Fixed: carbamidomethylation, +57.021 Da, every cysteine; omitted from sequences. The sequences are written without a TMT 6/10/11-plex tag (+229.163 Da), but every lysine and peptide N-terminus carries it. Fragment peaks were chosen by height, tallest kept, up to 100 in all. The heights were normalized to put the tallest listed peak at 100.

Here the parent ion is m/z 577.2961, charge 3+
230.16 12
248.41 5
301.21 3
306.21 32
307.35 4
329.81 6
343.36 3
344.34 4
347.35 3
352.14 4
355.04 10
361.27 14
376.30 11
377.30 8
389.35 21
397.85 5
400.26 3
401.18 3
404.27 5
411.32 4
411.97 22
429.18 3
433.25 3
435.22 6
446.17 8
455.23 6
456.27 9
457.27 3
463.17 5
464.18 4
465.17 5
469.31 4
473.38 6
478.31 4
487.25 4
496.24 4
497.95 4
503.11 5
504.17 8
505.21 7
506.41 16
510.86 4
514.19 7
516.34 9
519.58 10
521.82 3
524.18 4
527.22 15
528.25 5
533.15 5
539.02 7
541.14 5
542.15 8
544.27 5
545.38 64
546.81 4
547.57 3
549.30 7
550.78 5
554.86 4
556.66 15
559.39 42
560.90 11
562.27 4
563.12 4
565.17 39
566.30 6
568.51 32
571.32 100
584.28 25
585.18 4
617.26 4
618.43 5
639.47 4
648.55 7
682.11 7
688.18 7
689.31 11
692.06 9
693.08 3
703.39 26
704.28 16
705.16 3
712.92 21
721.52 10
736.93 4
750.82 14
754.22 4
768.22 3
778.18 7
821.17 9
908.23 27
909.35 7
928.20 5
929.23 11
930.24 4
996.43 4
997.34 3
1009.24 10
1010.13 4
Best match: LLQHTSEQEEMR
Estimated confidence: secure
Modifications: only the fixed ones
Formula: C69[13C]4H121N20[15N]O25S
Calculated mass: 1728.8668 Da
Error: -0.2 ppm
Organism: Homo sapiens
Measured neutral mass: 1728.866 Da
Specificity: one end was not made by the enzyme
Residues whose order the peaks leave open: L1-L2, Q8-E9, M11-R12
Labelled peaks: 306.21: y2+, 361.27: b4++, 411.97: b5++, 435.22: y3+, 456.27: b2+, 457.27: b2+ M+1, 519.58: b7++, 571.32: parent-H2O+++, 584.28: b3+, 585.18: b3+ M+1, 692.06: y5+, 693.08: y5+ M+1, 703.39: b4-H2O+, 712.92: b10++, 721.52: b4+, 821.17: y6+, 908.23: y7+, 1009.24: y8+, 1010.13: y8+ M+1

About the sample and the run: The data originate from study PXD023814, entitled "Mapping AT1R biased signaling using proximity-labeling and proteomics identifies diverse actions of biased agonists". Sampled organism(s): Homo sapiens. Sample details: material: cells (streptavidin-enriched proximity-labeled proteins); genotype: doxycycline-inducible AT1R-APEX overexpression; extract: biotin-streptavidin enrichment; method: TMT multiplexed labeling, Orbitrap. The proteins were cleaved with trypsin. Which fragmentation method? CID. MS2 resolution: low (0.5 m/z tolerance).